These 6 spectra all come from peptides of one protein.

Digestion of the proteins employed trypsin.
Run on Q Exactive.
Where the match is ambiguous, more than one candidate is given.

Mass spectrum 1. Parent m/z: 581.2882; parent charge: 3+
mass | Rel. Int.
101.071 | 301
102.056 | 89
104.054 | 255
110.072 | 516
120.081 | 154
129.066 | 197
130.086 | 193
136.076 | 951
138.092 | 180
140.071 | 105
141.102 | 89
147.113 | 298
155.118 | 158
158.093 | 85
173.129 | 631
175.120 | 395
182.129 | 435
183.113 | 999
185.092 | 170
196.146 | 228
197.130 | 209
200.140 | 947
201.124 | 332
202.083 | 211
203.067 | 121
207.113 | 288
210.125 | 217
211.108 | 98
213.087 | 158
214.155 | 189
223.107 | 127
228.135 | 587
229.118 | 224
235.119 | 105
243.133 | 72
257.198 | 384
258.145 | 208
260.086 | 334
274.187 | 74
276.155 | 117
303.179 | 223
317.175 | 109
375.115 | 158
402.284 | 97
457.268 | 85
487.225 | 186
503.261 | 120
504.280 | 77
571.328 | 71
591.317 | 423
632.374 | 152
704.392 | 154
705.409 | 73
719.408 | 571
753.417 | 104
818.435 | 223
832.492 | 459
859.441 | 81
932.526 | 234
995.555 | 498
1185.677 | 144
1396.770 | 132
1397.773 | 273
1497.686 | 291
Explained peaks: 147.113 y1, 402.284 y3, 632.374 y5, 719.408 y6, 832.492 y7, 995.555 y8, 229.118 b2, 130.086 y1-NH3, 211.108 b2-H2O, 201.124 a2, 375.115 internal DSGD, 101.071 imm. Q, 102.056 imm. E, 104.054 imm. M, 136.076 imm. Y
First choice: LDSGDMQYLSTEVRK
ID confidence: 0.99

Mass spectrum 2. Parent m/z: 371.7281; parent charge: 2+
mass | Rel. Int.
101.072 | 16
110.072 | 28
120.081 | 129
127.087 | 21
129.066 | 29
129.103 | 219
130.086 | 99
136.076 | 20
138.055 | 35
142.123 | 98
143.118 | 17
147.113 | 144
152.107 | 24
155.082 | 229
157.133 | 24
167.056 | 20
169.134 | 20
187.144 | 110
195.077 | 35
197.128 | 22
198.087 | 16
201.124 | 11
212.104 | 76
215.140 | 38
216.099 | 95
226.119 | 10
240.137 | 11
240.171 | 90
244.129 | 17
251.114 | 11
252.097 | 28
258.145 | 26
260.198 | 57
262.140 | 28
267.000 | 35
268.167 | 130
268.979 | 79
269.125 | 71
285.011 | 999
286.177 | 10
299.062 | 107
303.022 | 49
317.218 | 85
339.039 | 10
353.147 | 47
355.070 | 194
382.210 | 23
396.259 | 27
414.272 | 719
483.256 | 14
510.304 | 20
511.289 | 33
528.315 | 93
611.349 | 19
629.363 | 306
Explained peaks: 147.113 y1, 260.198 y2, 317.218 y3, 414.272 y4, 528.315 y5, 629.363 y6, 215.140 b2, 483.256 b5, 129.103 y1-H2O, 130.086 y1-NH3, 396.259 y4-H2O, 511.289 y5-NH3, 611.349 y6-H2O, 197.128 b2-H2O, 187.144 a2, 268.167 internal PGI, 269.125 internal NPG, 382.210 internal NPGI
First choice: ITNPGIK
ID confidence: 0.99

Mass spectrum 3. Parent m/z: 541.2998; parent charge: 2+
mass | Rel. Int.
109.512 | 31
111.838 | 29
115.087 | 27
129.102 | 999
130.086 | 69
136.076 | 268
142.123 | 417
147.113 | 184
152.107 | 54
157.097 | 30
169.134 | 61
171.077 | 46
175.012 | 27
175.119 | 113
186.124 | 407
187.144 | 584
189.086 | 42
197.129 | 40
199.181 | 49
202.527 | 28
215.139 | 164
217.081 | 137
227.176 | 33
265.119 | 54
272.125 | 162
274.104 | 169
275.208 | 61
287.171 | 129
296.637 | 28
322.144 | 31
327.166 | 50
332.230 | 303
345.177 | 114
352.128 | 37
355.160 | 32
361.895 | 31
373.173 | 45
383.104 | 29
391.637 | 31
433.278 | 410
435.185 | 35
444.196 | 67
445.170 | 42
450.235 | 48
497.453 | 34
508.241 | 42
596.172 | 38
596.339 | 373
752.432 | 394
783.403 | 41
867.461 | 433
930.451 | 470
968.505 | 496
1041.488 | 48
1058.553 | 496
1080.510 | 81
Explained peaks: 147.113 y1, 275.208 y2, 332.230 y3, 433.278 y4, 596.339 y5, 752.432 y7, 867.461 y8, 968.505 y9, 215.139 b2, 129.102 y1-H2O, 130.086 y1-NH3, 197.129 b2-H2O, 187.144 a2, 157.097 internal GV, 186.124 internal GK, 189.086 internal TD-CO, 217.081 internal TD, 265.119 internal YT, 272.125 internal DGV, 274.104 internal TDG, 287.171 internal TGK, 373.173 internal TDGV, 435.185 internal DGVY, 450.235 internal YTGK, 136.076 imm. Y
First choice: ITDGVYTGKK
ID confidence: 0.99

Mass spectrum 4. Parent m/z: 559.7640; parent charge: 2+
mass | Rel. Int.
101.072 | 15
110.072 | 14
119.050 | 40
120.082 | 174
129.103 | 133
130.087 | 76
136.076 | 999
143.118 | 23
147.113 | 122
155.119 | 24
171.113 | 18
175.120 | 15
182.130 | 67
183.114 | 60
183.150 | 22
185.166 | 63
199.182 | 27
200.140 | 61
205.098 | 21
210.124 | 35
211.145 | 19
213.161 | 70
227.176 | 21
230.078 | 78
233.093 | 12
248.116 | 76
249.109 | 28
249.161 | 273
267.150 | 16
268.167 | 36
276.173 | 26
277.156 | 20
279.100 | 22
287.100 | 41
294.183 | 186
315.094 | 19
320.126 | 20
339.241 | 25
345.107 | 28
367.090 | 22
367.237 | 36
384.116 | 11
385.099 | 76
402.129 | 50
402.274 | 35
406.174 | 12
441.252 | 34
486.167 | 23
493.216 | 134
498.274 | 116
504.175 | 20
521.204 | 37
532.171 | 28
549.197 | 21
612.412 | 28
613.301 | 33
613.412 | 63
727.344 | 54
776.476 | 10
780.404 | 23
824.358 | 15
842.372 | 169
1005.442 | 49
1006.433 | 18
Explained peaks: 147.113 y1, 294.183 y2, 441.252 y3, 498.274 y4, 613.301 y5, 727.344 y6, 842.372 y7, 1005.442 y8, 277.156 b2, 129.103 y1-H2O, 130.087 y1-NH3, 276.173 y2-H2O, 824.358 y7-H2O, 249.161 a2, 205.098 internal GF, 230.078 internal DN, 279.100 internal YD, 287.100 internal NDG, 320.126 internal DGF, 345.107 internal DND, 402.129 internal DNDG, 120.082 imm. F, 136.076 imm. Y
First choice: LYDNDGFFK
ID confidence: 0.99

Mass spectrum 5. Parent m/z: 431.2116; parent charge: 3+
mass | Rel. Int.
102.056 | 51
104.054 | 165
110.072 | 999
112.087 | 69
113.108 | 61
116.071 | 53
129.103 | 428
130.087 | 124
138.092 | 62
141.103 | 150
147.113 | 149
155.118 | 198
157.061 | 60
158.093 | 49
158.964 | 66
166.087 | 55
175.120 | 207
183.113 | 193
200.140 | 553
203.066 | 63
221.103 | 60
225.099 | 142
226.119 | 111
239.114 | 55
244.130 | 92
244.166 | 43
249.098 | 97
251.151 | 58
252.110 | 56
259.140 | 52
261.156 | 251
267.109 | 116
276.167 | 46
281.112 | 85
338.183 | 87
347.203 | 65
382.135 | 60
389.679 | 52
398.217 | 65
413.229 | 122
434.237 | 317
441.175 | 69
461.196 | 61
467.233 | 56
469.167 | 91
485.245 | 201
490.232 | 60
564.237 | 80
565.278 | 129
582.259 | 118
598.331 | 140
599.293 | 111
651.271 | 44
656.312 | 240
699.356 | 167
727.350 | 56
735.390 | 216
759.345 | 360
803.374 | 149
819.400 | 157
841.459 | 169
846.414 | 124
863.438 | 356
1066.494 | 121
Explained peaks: 175.120 y1, 276.167 y2, 347.203 y3, 434.237 y4, 565.278 y5, 413.229 b4, 599.293 b6, 656.312 b7, 727.350 b8, 158.093 y1-NH3, 259.140 y2-NH3, 467.233 b5-NH3, 582.259 b6-NH3, 699.356 a8, 104.054 imm. M, 112.087 imm. R-NH3
First choice: RAQGADGAMSATR
ID confidence: 0.99
Likely co-fragmented peptide: NLSDEHLSHNK (3+, m/z 431.88): 147.113 y1, 261.156 y2, 398.217 y3, 485.245 y4, 598.331 y5, 735.390 y6, 1066.494 y9

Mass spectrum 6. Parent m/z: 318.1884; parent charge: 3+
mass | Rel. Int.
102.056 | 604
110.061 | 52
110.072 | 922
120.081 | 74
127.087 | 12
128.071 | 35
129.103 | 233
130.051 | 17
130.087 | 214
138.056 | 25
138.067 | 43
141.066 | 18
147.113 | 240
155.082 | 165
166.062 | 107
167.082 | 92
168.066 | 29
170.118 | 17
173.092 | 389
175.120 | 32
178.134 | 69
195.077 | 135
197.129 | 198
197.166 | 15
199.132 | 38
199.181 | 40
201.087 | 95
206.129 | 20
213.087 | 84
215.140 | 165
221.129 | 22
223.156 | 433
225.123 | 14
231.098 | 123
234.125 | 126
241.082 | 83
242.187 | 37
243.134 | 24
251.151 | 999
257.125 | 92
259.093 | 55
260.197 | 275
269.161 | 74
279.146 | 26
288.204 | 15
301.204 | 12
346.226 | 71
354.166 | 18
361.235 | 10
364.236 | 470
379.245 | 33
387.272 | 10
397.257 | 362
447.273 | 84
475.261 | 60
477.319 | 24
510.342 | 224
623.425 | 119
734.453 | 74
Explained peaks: 147.113 y1, 260.197 y2, 397.257 y3, 199.132 y3 2+, 510.342 y4, 623.425 y5, 201.087 b2, 129.103 y1-H2O, 130.087 y1-NH3, 242.187 y2-H2O, 379.245 y3-H2O, 734.453 y6-H2O, 173.092 a2, 364.236 internal LLH, 477.319 internal LLHL, 102.056 imm. E, 110.072 imm. H
First choice: AEELLHLK
ID confidence: 0.99

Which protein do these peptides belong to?
Nicotinate phosphoribosyltransferase (HMPREF9195_00319, A0AA87TFJ3, Treponema medium).

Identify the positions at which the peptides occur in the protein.
RAQGADGAMSATR (157-169), LDSGDMQYLSTEVRK (257-271), ITNPGIK (351-357), LYDNDGFFK (362-370), AEELLHLK (406-413), ITDGVYTGKK (414-423).

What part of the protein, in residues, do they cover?
Coverage 13% (62/475 residues).